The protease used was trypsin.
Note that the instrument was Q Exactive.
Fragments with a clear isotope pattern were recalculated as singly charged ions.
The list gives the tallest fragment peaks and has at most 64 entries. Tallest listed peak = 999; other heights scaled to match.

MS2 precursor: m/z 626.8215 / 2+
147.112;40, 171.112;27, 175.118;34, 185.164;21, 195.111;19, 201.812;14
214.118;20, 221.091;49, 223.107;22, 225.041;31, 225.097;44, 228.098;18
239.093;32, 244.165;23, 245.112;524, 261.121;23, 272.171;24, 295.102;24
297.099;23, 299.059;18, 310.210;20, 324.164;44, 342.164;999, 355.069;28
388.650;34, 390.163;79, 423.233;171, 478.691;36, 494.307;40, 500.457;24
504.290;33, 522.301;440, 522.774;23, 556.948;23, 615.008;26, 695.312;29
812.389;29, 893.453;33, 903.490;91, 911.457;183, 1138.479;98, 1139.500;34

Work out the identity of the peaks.
342.16: y3; 245.11: y2; 522.30: b5; 911.46: b8; 423.23: b4; 390.16: PYE internal; 225.10: b2; 324.16: b3; 494.31: a5; 504.29: b5-H2O; 893.45: b8-H2O; 261.12: PY internal; 195.11: PP internal

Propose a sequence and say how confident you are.
HSVVVPYEPPE
Est. probability: 0.90

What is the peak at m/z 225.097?
That peak, m/z 225.097, is b2: the first 2 residues (HS), charge 1+.

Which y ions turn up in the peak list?
y2 and y3.

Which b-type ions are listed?
b2, b3, b4, b5 and b8.

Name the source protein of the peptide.
Cellular tumor antigen p53 (TP53, P04637), residues 214 to 224.